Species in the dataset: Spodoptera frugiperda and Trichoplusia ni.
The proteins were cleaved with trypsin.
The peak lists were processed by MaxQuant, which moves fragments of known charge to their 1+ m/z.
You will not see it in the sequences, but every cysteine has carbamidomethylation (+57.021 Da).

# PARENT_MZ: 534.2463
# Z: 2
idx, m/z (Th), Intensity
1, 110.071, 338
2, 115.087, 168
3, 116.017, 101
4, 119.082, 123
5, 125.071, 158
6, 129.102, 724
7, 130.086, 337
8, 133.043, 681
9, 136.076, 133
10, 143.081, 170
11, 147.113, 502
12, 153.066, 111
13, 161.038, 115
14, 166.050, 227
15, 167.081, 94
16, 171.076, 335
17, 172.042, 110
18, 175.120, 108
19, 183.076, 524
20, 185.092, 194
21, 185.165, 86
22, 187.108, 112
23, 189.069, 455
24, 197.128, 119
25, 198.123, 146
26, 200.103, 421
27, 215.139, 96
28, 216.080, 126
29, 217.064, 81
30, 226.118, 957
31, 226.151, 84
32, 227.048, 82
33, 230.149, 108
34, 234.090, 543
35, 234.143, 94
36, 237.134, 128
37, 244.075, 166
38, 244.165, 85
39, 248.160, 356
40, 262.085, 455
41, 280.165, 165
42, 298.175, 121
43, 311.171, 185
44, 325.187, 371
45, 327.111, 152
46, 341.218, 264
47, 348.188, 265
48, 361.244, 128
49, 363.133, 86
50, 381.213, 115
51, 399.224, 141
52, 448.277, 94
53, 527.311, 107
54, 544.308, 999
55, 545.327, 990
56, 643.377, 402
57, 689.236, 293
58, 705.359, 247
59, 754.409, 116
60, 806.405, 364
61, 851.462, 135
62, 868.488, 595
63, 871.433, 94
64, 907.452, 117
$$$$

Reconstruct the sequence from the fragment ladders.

For the precursor at m/z 534.2463 in charge state 2+, the neutral mass is 1066.478 Da.

The y ladder begins at 19.018 (water plus a proton) and is read from the C-terminus:
y1 147.113: +128.095 = K
y2 248.160: +101.047 = T
y3 361.244: +113.084 = L/I
y4 448.277: +87.033 = S
y5 545.327: +97.050 = P
y6 705.359: +160.032 = C(+57.02)
y7 806.405: +101.046 = T
y8 907.452: +101.047 = T
Final y -> MH+: 160.03 = C(+57.02)

The b ladder begins at 1.007 (a proton) and is read from the N-terminus:
b2 262.085: +261.078 = possibly C(+57.02) + T, or M(+15.99) + N (order not shown)
b3 363.133: +101.048 = T

The peptide matched here is CTTCPSLTK; its mass is calculated as 1066.479 Da. Telling L from I takes more than these masses.

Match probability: 99%
Ion assignments:
  147.113 y1 +K
  248.160 y2 +T
  361.244 y3 +L
  448.277 y4 +S
  545.327 y5 +P
  705.359 y6 +C
  806.405 y7 +T
  907.452 y8 +T
  262.085 b2 +CT
  363.133 b3 +T
  129.102 y1-H2O
  130.086 y1-NH3
  230.149 y2-H2O
  244.075 b2-H2O
  689.236 b6-H2O
  133.043 a1
  234.090 a2
  280.165 int. PSL-H2O
  298.175 int. PSL
  399.224 int. PSLT